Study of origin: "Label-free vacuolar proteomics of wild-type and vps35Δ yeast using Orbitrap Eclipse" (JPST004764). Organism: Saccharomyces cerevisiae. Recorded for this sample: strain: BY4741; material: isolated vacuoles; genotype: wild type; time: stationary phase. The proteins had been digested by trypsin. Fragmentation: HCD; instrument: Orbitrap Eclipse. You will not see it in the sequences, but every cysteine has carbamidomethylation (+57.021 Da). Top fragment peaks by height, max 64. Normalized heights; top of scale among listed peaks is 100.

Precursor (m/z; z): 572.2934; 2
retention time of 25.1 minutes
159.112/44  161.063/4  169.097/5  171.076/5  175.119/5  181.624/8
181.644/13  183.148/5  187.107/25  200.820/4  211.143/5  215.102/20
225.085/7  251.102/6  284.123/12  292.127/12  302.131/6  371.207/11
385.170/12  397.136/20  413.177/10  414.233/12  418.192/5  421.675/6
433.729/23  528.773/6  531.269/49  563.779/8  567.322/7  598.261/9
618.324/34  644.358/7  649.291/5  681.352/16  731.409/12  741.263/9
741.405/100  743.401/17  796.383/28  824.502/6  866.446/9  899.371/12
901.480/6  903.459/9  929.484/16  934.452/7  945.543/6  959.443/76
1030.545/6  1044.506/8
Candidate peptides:
#1 VDSTPLPVCR: 99%
PTMs: only the fixed ones
Molecular formula: C48H82N14O16S
Share of listed intensity explained: 37%
Cleavages seen: 7 of 9
Protein match: Vacuolar aminopeptidase 1 (APE1, P14904)
Precursor neutral mass: 1142.572 Da
Cleavage: one end was not made by the enzyme
Fragment annotation: y6 = 741.405 | y4 = 531.269 | a2 = 187.107 | b2 = 215.102 | y8 = 929.484 | b4-H2O = 385.170 | b3-H2O = 284.123 | y6^2 = 371.207 | p-NH3^2 = 563.779 | y9 = 1044.506 | y5 = 644.358 | b3 = 302.131 | y1 = 175.119